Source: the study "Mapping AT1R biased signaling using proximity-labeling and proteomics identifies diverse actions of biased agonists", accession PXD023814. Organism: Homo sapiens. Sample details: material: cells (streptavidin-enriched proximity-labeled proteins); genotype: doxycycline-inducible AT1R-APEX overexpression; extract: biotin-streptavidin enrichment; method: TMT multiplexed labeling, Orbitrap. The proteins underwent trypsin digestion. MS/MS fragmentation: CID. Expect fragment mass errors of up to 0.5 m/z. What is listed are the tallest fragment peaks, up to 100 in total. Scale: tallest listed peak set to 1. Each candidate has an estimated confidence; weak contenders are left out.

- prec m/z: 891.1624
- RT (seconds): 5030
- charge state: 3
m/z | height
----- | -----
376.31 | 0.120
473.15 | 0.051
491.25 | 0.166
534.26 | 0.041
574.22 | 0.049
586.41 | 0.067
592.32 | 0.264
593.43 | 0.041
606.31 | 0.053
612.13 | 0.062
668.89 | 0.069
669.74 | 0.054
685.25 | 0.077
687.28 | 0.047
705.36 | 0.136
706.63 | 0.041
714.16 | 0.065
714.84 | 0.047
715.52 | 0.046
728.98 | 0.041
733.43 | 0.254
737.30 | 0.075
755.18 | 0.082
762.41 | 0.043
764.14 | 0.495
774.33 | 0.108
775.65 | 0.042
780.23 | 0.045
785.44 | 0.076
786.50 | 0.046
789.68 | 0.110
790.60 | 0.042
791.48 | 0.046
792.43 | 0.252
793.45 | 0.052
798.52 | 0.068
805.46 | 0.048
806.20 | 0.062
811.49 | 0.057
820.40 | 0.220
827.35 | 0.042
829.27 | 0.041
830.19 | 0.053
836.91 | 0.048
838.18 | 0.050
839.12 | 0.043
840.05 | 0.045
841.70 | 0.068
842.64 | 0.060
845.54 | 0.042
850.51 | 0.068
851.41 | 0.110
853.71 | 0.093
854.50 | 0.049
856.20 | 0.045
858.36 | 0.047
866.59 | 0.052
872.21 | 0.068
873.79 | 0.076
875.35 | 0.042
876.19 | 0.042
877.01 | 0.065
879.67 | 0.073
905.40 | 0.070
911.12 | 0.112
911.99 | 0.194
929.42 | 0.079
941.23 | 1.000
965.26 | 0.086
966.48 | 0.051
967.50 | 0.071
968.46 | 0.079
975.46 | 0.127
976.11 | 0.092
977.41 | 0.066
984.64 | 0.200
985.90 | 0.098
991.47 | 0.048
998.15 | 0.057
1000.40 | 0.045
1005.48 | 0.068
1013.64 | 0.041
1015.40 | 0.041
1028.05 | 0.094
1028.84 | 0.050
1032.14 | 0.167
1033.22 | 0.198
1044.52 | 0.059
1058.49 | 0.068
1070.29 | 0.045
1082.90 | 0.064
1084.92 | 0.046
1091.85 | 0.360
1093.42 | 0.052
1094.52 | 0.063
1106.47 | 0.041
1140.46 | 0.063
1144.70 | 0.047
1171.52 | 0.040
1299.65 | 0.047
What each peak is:
606.31: y6+
850.51: y8+
965.26: y9+
715.52: b4+
733.43: b11++
789.68: b12++
853.71: b13++
911.12: b14++
1033.22: b16++
984.64: a7+
Call: (tmt)-TLRDPSLPLLELQDIMTSVSGR as its M+1 isotope
Probability correct: 90%
Modifications: a TMT 6/10/11-plex tag on the N-terminus; Molecular formula: C113[13C]4H201N30[15N]O37S; Monoisotopic mass: 2669.4625 Da; From protein: Acetyl-CoA carboxylase 1 (ACACA, Q13085); Residues: 888-909; Protein's organism: Homo sapiens; Residues the ladder does not order: T1-D4, P5-E11, I15-M16, T17-R22